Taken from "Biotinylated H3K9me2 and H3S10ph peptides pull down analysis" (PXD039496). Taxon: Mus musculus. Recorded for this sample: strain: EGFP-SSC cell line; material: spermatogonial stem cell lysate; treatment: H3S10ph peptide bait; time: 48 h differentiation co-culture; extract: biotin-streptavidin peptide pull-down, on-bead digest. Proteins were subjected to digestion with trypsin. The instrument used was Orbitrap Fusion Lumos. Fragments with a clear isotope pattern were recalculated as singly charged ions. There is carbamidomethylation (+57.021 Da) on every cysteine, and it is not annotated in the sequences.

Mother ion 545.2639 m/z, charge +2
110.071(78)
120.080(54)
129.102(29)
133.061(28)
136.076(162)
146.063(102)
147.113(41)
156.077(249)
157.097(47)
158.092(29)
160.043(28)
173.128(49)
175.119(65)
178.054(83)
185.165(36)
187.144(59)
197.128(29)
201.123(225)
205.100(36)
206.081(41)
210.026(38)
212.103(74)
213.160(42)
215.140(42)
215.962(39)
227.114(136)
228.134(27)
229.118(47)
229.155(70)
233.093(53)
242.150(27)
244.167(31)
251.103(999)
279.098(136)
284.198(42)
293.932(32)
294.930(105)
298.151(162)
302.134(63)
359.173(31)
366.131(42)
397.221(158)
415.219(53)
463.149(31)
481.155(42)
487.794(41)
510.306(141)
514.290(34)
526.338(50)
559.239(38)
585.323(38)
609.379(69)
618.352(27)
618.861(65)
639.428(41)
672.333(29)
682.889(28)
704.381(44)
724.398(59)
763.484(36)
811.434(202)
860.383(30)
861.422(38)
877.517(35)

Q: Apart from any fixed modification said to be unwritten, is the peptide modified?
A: Negative.

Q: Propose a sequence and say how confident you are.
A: DYSDVIVAAH [99%]

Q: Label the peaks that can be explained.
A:
110.071	imm(H)
136.076	imm(Y)
156.077	y1
185.165	internal VI-CO
213.160	internal VI
227.114	y2
242.150	internal VAA
251.103	a2
279.098	b2
284.198	internal IVA
298.151	y3
302.134	internal SDV
366.131	b3
397.221	y4
415.219	internal SDVI
463.149	b4-H2O
481.155	b4
510.306	y5
609.379	y6
724.398	y7
811.434	y8